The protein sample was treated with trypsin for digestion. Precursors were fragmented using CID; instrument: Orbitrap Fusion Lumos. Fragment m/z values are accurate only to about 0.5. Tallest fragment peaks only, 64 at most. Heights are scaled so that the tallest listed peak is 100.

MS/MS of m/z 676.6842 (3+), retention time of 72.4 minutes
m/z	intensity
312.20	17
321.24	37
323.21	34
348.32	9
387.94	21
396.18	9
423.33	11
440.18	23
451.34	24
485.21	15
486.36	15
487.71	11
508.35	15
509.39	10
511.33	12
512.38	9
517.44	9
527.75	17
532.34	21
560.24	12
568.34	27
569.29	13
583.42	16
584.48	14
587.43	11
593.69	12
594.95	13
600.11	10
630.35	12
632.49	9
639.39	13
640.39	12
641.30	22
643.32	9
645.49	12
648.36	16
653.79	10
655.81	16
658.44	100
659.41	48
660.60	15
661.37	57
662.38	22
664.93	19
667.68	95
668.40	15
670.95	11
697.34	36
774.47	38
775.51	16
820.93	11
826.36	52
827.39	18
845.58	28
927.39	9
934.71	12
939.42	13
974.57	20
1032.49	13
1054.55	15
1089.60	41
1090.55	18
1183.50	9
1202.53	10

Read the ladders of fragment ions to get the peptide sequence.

The precursor appears at m/z 676.6842 with charge 3+; its neutral mass is 2027.031 Da.

y ions read from the C-terminal end; the starting point is water plus a proton (19.018):
y2 312.20: +293.18 = tentatively H + R, order unknown
y3 440.18: +127.98 = Q
y4 568.34: +128.16 = Q
y5 697.34: +129.00 = E
y6 826.36: +129.02 = E
y7 939.42: +113.06 = L/I
y8 1054.55: +115.13 = D
y9 1183.50: +128.95 = E
Subtracting the last y ion from MH+: 844.54 = unidentified residues

Beginning at a proton (1.007), read the b ions from the N-terminus:
b2 532.34: +531.33 = tentatively A + R, or L/I + N, or Q + V, after taking off the terminal +304.21, order unknown
b3 661.37: +129.03 = E
b4 774.47: +113.10 = L/I
b5 845.58: +71.11 = A
b6 974.57: +128.99 = E
b7 1089.60: +115.03 = D

Combined: (531.33 Da)ELAEDLEEQQ(293.18 Da). These steps give only the mass of each gap. Each L may be isoleucine.

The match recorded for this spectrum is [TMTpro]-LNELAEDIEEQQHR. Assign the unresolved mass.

531.33: [TMTpro]-LN, 531.334 by calculation
293.18: HR, 293.160 by calculation
Total: 2027.024 Da calculated, 2027.031 Da from the precursor.

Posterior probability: 99%
Peak annotations:
ion	m/z
b3	661.37
y6	826.36
b7	1089.60
b4	774.47
y5	697.34
b5	845.58
y4	568.34
y3	440.18
b3 iso1	662.38
b2	532.34
b6	974.57
y6 iso1	827.39
b7 iso1	1090.55
y2	312.20
y8^2+	527.75
b4 iso1	775.51
y8	1054.55
y7	939.42
y4 iso1	569.29
parent-18^3+	670.95
b13^2+	927.39
y9	1183.50